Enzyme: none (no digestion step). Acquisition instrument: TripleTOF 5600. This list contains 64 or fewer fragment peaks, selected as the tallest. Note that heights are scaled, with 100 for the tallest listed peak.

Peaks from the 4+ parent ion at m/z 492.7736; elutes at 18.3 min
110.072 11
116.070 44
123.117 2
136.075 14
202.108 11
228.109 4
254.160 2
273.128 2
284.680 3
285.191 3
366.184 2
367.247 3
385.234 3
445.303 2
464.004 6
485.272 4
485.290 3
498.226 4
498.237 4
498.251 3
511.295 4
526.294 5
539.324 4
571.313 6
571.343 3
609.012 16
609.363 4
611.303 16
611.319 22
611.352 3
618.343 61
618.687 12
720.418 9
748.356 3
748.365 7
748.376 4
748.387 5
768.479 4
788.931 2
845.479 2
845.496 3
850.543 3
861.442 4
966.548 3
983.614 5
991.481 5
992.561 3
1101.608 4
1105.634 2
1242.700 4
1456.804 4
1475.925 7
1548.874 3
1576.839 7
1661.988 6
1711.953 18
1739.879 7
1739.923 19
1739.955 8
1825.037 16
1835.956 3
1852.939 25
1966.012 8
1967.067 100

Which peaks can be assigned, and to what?
y1 +P at 116.070; b3 +LPR at 367.247; b5 +ED at 611.319; b6 +H at 748.376; b7 +L at 861.442; b11²⁺ at 720.418; b12 +H at 1576.839; b12²⁺ at 788.931; b12³⁺ at 526.294; b13 +Y at 1739.923; b14 +L at 1852.939; b14³⁺ at 618.343; b6-NH3²⁺ at 366.184; b8-NH3 at 991.481; b14-NH3 at 1835.956; a12 at 1548.874; int(PR) at 254.160; int(PRED) at 498.237; Imm-H at 110.072; Imm-Y at 136.075; b14³⁺ iso1 at 618.687

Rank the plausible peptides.
LPREDHLFRKFHYLP (prob. 0.99)

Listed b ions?
b3, b5, b6, b7, b11, b12, b13 and b14.

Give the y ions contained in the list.
y1.

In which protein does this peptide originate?
HLA class II histocompatibility antigen, DR alpha chain (HLA-DRA, P01903), residues 163 to 177.

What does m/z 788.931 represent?
For m/z 788.931, the assignment is b12²⁺: the first 12 residues (LPREDHLFRKFH), charge 2+.